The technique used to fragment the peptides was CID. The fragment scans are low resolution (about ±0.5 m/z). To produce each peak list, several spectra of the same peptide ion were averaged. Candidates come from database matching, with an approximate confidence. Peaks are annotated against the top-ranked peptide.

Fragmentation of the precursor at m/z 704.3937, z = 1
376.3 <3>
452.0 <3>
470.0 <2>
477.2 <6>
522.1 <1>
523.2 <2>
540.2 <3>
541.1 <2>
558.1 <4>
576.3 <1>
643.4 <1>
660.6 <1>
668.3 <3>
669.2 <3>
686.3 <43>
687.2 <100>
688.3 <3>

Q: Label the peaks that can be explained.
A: 540.2 [b6-H2O], 686.3 [precursor-H2O], 687.2 [precursor-NH3]

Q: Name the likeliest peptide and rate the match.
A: QVTTGAK
P(correct): 99%

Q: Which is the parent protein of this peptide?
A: Large ribosomal subunit protein uL3 (rplC, P60438), residues 49 to 55.

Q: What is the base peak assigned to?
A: m/z 687.2 = precursor-NH3; the whole peptide after loss of ammonia.